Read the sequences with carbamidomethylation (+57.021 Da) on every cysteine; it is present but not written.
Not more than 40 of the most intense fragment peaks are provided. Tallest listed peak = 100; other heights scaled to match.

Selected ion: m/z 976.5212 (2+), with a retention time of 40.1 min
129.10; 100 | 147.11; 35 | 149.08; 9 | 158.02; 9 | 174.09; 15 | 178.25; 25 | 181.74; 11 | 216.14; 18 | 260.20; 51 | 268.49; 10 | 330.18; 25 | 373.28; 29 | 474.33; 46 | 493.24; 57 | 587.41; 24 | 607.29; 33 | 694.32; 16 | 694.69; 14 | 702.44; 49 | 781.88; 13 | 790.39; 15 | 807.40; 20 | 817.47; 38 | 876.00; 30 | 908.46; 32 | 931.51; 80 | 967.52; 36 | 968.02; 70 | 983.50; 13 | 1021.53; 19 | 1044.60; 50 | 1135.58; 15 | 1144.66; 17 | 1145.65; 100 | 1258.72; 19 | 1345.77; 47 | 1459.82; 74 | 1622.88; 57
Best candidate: NSKYNSLTINN[Deamidated]DITLLK - 0.98
PTMs: deamidation on N11 | Formula: C85H142N22O30 | Mass error: +0.8 ppm | Intensity explained: 92% | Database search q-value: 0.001
Ion assignments: 129.10 is y1-H2O, 147.11 is y1, 174.09 is a2, 216.14 is int. SK, 260.20 is y2, 330.18 is b3, 373.28 is y3, 474.33 is y4, 493.24 is b4, 587.41 is y5, 607.29 is b5, 694.32 is b6, 702.44 is y6, 781.88 is b14-NH3(2+), 790.39 is b14(2+), 807.40 is b7, 817.47 is y7, 876.00 is y15(2+), 908.46 is b8, 931.51 is y8, 967.52 is prec-H2O(2+), 968.02 is prec-NH3(2+), 1021.53 is b9, 1044.60 is y9, 1135.58 is b10, 1145.65 is y10, 1258.72 is y11, 1345.77 is y12, 1459.82 is y13, 1622.88 is y14

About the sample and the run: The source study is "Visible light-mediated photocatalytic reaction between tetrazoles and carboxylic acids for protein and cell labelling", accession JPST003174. Protein digestion was performed with trypsin. Fragmentation method: HCD.